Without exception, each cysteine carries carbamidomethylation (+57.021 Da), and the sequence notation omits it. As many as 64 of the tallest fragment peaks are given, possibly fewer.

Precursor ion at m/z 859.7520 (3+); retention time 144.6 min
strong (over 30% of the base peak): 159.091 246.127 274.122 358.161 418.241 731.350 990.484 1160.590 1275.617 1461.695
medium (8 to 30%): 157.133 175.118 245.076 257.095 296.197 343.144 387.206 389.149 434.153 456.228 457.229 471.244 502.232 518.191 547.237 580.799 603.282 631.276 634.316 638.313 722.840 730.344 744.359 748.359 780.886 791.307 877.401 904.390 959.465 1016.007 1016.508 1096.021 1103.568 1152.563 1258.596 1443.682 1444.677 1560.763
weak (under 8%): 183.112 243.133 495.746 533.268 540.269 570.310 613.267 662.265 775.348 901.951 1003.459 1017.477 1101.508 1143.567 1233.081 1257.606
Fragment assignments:
159.091 immonium W
175.118 y1
243.133 internal EI
245.076 internal DE
246.127 a2
274.122 b2
358.161 internal LDE
387.206 b3
389.149 internal CLD
418.241 y3
434.153 internal CLC
457.229 internal DEIV
471.244 internal LDEI
495.746 y8^2
502.232 internal LCLD
518.191 internal CLDE
533.268 y4
547.237 b4
580.799 y10^2
634.316 y5
638.313 y11^2
722.840 y12-17^2
730.344 y6-18
731.350 y12^2
748.359 y6
775.348 b6
780.886 y13^2
877.401 y7
901.951 y15^2
904.390 b7
959.465 y16^2
990.484 y8
1016.007 y17^2
1016.508 y17^2 M+1
1017.477 b8
1096.021 y18^2
1103.568 y9
1143.567 y10-17
1152.563 y19^2
1160.590 y10
1257.606 y11-18
1258.596 y11-17
1275.617 y11
1443.682 y12-18
1444.677 y12-17
1461.695 y12
1560.763 y13
Peptide matches: {"ICLCLDEIVWN(deam)GLLENTDKDR": 0.99}
Modifications: deamidation on N11 | Molecular formula: C110H177N29O38S2 | Calculated mass: 2576.2251 Da | Error: +3.5 ppm | Matched intensity: 87% | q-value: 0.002 | Measured neutral mass: 2576.234 Da | Order not shown by the fragments: I1-C2, K19-D20

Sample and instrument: Sample species: Arabidopsis thaliana. The study determines the structure and flexibility of the plant TPLATE endocytic complex by integrative structural approaches including crosslinking mass spectrometry. Peptides were generated by digestion with trypsin.